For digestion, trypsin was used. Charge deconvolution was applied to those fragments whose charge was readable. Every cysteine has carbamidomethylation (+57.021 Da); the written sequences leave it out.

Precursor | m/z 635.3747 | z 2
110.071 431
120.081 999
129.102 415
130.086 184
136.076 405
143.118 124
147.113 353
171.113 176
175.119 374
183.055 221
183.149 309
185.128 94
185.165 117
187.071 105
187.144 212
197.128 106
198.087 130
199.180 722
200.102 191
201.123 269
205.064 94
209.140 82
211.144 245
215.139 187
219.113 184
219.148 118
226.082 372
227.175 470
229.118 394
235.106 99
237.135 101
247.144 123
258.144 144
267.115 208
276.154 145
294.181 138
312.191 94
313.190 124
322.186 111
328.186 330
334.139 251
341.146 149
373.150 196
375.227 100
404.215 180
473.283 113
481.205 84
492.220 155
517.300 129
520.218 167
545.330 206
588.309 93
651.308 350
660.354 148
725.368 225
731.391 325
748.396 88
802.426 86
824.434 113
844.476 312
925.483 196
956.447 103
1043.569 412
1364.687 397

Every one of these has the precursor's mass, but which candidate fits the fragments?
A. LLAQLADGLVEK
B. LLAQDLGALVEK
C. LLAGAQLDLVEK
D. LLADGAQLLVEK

The peptide is LLAQLADGLVEK (A).

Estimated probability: 99%
Interpreted peaks: 199.18 = a2, 227.18 = b2, 129.10 = y1-H2O, 1043.57 = y10, 147.11 = y1, 731.39 = y7, 844.48 = y8, 545.33 = y5, 130.09 = y1-NH3, 660.35 = y6, 276.15 = y2, 258.14 = y2-H2O, 375.23 = y3